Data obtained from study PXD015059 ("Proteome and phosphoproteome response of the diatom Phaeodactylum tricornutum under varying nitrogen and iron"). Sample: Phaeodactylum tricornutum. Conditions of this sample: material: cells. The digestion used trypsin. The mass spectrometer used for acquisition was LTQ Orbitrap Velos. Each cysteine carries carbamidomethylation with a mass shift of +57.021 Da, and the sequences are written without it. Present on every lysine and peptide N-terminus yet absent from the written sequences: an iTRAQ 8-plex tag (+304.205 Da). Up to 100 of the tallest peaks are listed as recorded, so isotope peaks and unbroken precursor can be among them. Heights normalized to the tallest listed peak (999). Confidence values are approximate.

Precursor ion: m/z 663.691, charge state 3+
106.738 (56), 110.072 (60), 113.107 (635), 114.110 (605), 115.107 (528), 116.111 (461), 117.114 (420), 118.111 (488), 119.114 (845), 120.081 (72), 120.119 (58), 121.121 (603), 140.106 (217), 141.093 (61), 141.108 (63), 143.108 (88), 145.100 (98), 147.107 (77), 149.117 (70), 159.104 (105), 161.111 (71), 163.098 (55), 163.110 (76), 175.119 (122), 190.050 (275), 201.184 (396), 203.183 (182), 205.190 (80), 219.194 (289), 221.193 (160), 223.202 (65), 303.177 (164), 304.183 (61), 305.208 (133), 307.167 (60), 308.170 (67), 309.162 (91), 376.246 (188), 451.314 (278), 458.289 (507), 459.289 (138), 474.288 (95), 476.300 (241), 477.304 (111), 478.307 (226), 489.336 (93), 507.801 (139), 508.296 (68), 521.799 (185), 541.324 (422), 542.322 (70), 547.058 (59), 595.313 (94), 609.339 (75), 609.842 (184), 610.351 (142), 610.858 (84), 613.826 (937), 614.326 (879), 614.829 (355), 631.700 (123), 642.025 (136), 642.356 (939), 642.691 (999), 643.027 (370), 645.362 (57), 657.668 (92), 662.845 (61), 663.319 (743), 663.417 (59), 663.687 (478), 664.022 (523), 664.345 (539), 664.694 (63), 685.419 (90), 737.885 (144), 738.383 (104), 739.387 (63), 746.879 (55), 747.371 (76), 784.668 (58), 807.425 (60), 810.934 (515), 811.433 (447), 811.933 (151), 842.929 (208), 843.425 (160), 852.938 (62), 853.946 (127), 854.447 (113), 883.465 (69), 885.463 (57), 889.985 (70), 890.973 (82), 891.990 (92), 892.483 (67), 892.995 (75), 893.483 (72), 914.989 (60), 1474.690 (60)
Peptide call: ALGRPQDM[Oxidation]FSDK
How sure: 90%
Runners-up: none close
Bond coverage: 5 of 11
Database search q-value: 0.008
Protein match: Photosystem I P700 chlorophyll a apoprotein A1 (psaA, A0T0L9)
Location: 464-475
Taxon: Phaeodactylum tricornutum
Neutral mass: 1988.051 Da
Residues whose order the peaks leave open: G3-D7, F9-D11
Peaks accounted for: 113.107 reporter ion, 114.110 reporter ion, 115.107 reporter ion, 116.111 reporter ion, 117.114 reporter ion, 118.111 reporter ion, 119.114 reporter ion, 120.119 reporter ion, 121.121 reporter ion, 376.246 b1, 451.314 y1, 489.336 b2, 521.799 b7(2+), 595.313 b8(2+), 642.356 parent-CH4SO(3+), 642.691 parent-CH4SO(3+) isotope, 643.027 parent-CH4SO(3+) 2nd isotope, 663.687 parent(3+), 664.022 parent(3+) isotope, 685.419 b4-NH3, 807.425 y11(2+)